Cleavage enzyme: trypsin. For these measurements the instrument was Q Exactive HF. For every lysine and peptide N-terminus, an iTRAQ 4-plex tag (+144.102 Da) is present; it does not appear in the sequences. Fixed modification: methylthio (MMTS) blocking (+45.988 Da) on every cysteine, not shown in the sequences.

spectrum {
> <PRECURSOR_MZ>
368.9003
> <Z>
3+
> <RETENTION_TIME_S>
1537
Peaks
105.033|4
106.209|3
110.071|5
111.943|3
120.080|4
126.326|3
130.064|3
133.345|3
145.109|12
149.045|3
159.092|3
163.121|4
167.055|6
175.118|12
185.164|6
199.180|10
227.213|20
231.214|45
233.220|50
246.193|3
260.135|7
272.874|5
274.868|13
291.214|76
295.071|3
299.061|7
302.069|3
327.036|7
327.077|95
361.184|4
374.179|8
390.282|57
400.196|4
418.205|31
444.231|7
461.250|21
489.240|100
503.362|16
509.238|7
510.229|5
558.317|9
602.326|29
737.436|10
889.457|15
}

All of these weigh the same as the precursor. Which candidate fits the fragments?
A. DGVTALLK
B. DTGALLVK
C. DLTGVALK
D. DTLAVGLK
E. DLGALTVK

It's B: DTGALLVK. Count of matched b and y ions: 2 for A, 8 for B, 2 for C, 3 for D and 3 for E.

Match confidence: 0.99
Fragment matches: 489.240 b(4)+, 291.214 y(1)+, 390.282 y(2)+, 418.205 b(3)+, 602.326 b(5)+, 503.362 y(3)+, 145.109 tag ion, 260.135 b(1)+, 400.196 b(3)-H2O+, 361.184 b(2)+